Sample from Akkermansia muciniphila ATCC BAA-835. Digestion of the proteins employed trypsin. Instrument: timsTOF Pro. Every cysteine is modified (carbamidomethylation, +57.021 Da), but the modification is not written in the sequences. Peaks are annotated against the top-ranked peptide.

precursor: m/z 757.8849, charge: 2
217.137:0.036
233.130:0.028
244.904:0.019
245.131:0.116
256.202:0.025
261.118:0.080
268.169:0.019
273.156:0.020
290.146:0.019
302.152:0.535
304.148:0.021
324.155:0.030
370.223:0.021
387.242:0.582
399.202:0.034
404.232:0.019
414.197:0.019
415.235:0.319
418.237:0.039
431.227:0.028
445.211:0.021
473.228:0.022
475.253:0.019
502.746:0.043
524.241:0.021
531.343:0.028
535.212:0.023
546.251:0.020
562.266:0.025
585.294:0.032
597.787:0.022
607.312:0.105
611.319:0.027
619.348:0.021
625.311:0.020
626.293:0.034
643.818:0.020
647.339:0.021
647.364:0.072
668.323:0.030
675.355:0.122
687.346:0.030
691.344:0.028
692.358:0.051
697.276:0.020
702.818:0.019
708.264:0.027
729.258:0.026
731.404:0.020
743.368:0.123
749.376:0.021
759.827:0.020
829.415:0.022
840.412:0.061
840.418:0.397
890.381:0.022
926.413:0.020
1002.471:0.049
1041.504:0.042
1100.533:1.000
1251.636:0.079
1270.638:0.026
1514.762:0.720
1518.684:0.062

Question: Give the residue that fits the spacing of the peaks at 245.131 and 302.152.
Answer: A residue mass of 57.021, that of glycine (G), matches the observed gap of 57.021.

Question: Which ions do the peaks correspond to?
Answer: {"y2+ +DR": 290.146, "y7+": 743.368, "y8+ +P": 840.418, "y10+ +PY": 1100.533, "y11++ +L": 607.312, "y12+ +G": 1270.638, "y13++ +L": 692.358, "b2+ +ML": 245.131, "b3+ +G": 302.152, "b4+ +L": 415.235, "b6+ +PY": 675.355, "a2+": 217.137, "a4+": 387.242, "precursor-NH3++": 749.376, "precursor+": 1514.762, "internal GLPY": 431.227}

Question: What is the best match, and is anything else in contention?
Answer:
#1 MLGLPYPGGPEIDR (prob. 99%)

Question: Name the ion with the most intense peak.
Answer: Peak m/z 1100.533 -> y10+: the last 10 residues (PYPGGPEIDR), charge 1+.